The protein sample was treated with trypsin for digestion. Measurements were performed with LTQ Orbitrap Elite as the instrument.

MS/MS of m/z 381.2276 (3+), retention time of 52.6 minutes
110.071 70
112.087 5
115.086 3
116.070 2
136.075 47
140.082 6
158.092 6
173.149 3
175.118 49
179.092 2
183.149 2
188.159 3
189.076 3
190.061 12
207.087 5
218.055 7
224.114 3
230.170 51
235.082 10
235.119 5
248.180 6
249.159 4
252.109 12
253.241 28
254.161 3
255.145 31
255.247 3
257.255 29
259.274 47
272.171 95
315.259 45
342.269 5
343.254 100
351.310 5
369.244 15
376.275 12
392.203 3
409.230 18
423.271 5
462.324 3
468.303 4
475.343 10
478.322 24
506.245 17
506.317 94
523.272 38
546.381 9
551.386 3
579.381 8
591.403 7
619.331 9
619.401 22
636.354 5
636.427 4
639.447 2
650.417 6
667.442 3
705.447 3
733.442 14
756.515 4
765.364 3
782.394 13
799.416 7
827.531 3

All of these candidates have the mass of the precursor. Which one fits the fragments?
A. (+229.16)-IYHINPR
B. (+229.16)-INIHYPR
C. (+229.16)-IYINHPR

Which one? C, (+229.16)-IYINHPR.

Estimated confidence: very strong
Interpreted peaks: imm H (110.07), imm R-NH3 (112.09), imm Y (136.08), y1-NH3 (158.09), y1 (175.12), int. NH-CO (224.11), tag ion (230.17), int. HP (235.12), int. NH (252.11), y2-H2O (254.16), y2-NH3 (255.15), y2 (272.17), a1 (315.26), b1 (343.25), y3-NH3 (392.20), y3 (409.23), a2 (478.32), y4-NH3 (506.25), b2 (506.32), y4 (523.27), a3 (591.40), y5-NH3 (619.33), b3 (619.40), y5 (636.35), a4 (705.45), b4 (733.44), y6-NH3 (782.39), y6 (799.42)